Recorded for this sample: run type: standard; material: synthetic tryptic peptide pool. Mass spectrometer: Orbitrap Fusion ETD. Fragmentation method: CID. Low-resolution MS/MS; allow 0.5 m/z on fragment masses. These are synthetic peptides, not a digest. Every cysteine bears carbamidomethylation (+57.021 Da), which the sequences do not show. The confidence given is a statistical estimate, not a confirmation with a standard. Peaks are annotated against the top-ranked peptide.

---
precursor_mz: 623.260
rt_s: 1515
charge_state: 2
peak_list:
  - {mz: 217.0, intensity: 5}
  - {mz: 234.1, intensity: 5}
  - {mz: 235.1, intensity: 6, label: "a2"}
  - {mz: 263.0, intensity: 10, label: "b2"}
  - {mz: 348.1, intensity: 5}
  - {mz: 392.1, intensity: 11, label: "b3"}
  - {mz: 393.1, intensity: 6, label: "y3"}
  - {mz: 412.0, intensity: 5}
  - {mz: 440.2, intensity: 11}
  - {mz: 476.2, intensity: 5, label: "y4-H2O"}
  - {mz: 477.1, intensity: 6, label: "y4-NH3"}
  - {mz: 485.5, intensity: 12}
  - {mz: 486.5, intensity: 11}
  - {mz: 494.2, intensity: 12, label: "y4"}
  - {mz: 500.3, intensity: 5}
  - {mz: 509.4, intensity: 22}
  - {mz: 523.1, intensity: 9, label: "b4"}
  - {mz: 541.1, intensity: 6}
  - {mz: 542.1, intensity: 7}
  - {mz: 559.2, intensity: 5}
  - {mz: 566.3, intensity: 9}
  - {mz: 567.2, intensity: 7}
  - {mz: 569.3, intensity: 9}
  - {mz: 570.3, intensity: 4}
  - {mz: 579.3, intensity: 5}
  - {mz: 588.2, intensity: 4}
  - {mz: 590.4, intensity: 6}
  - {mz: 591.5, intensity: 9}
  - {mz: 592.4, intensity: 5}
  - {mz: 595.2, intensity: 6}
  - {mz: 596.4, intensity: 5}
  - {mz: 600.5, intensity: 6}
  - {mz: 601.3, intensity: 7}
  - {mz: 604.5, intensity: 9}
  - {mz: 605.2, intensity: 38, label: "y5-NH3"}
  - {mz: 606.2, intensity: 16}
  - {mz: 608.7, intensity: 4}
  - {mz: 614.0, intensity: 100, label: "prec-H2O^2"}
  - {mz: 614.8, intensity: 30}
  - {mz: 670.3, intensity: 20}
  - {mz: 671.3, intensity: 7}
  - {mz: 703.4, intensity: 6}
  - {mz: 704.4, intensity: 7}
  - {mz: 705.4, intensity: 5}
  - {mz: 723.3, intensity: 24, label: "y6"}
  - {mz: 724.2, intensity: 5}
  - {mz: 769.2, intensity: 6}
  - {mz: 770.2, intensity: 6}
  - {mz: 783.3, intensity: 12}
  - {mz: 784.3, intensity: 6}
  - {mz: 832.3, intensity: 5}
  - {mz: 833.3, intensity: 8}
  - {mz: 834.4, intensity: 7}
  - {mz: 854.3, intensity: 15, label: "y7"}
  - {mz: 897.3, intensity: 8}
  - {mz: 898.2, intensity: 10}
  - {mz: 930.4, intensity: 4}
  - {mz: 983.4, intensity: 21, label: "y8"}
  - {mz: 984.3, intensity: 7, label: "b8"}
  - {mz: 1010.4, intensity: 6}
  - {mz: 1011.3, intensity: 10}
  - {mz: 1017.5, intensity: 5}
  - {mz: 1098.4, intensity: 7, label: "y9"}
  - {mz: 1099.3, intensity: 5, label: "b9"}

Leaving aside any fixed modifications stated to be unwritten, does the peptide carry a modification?
No modification to report.

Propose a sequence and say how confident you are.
{"FDEMTQTMDK": "99%"}

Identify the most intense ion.
The m/z 614.0 peak is prec-H2O^2, meaning the whole peptide after loss of water.

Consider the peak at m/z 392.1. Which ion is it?
m/z 392.1 is due to b3, that is, the first 3 residues (FDE), charge 1+.

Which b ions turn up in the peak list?
b2, b3, b4, b8 and b9.

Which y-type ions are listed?
y3, y4, y6, y7, y8 and y9.